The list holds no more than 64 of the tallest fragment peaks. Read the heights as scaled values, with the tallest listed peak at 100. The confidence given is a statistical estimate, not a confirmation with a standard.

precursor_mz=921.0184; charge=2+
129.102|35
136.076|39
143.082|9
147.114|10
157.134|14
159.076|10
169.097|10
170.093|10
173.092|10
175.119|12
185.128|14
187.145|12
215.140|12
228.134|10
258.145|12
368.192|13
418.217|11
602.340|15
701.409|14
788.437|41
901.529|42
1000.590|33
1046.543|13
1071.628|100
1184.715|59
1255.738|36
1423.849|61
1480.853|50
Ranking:
- TSTAGPAAIAVLSVALGRW, probability 99%
Formula: C83H137N23O24
Error: +0.8 ppm
Matched intensity: 75%
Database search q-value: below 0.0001
Neutral mass: 1840.022 Da
Order not shown by the fragments: T1-G5, P6-A7, A15-L16, R18-W19
Ions assigned:
129.102|35 [unknown]
136.076|39 [unknown]
143.082|9 [internal AA]
147.114|10 [unknown]
157.134|14 [internal AI-CO]
159.076|10 [unknown]
169.097|10 [internal PA]
170.093|10 [unknown]
173.092|10 [internal TA]
175.119|12 [unknown]
185.128|14 [internal AI]
187.145|12 [unknown]
215.140|12 [unknown]
228.134|10 [unknown]
258.145|12 [internal SVA]
368.192|13 [unknown]
418.217|11 [y3]
602.340|15 [y5]
701.409|14 [y6]
788.437|41 [y7]
901.529|42 [y8]
1000.590|33 [y9]
1046.543|13 [unknown]
1071.628|100 [y10]
1184.715|59 [y11]
1255.738|36 [y12]
1423.849|61 [y14]
1480.853|50 [b17]

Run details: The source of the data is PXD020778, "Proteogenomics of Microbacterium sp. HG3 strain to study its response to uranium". The biological source of the sample is Microbacterium sp. The sample: strain: HG3. Enzyme: trypsin. The mass spectrometer used for acquisition was Q Exactive HF.